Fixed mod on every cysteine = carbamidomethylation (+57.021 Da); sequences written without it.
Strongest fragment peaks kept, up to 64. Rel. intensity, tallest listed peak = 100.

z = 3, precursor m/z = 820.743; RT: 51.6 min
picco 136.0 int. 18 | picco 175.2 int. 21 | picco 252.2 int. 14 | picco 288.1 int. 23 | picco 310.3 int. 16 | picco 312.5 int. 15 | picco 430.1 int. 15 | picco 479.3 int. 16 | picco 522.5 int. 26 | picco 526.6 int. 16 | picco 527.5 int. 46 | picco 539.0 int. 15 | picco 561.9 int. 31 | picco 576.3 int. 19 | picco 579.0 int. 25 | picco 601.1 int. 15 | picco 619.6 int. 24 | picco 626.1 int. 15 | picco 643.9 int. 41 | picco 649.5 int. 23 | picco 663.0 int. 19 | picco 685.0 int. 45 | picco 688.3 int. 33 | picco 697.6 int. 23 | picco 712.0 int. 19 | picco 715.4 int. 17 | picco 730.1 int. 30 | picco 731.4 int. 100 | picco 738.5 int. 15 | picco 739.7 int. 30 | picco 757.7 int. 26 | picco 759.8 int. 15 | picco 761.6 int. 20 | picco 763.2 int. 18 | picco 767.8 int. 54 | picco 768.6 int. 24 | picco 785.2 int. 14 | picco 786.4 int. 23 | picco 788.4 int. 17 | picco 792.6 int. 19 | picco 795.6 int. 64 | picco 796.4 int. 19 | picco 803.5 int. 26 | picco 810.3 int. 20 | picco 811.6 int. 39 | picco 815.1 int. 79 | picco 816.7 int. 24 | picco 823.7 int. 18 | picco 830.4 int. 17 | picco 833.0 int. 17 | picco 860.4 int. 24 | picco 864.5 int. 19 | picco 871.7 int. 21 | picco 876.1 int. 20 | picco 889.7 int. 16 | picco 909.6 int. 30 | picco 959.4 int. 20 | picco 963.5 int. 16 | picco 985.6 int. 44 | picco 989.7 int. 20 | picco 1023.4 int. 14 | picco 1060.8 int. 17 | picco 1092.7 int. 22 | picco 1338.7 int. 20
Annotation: y1 = 175.2; y8 = 871.7; y9 = 985.6; y10++ = 561.9; y11++ = 619.6; y13++ = 757.7; b11 = 1338.7; b12++ = 738.5; b13++ = 795.6; b15++ = 909.6; b16++ = 959.4; y14++ or b13-H2O++ = 786.4; parent-H2O+++ = 815.1; imm(Y) = 136.0
Peptide call: LFTRPCDGIYDHNEVVVAQAR (99%)
Modified residues: only the fixed ones
Molecular formula: C107H166N32O33S
Bond coverage: 8 of 20
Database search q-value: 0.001
Precursor neutral mass: 2459.207 Da
Stretches of unproven order: L1-G8, I9-Y10, E14-V15, V17-A20

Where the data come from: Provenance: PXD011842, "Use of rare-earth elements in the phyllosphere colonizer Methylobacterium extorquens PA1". The sample under study is from Methylorubrum extorquens PA1. Sample conditions: strain: PA1; material: bacterial cells. Proteins were cut into peptides with trypsin. Mass spectrometer: Orbitrap Fusion. Fragmentation method: HCD. Fragment tolerance: 0.5 m/z.